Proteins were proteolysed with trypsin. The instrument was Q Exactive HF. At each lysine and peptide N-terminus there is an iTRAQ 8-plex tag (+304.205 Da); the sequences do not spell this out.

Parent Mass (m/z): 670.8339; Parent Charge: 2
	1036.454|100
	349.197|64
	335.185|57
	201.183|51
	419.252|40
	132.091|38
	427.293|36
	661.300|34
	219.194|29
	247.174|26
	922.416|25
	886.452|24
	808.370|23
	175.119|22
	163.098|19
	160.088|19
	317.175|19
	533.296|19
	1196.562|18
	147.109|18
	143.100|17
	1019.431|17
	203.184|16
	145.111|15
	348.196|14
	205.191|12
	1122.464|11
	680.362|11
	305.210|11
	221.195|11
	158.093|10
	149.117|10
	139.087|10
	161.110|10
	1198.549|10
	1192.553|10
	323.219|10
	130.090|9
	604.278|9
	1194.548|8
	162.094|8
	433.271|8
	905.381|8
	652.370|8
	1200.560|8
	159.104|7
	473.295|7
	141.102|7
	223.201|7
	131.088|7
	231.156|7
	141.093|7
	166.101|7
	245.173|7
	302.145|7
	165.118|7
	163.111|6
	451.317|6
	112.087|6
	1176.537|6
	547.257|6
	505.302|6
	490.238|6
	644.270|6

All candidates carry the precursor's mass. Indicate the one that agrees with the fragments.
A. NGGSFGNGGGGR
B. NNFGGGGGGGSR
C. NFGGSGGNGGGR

B fits best. Matching b and y ions: 5 for A, 10 for B and 5 for C.

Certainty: near certain
Fragment assignments:
y1	175.119
y6	490.238
y7	547.257
y8	604.278
y9	661.300
y10	808.370
y11	922.416
b1	419.252
b2	533.296
b3	680.362
y1-NH3	158.093
y3-NH3	302.145
y9-NH3	644.270
y11-NH3	905.381
a2	505.302
a3	652.370
immonium R-NH3	112.087
cleaved tag	305.210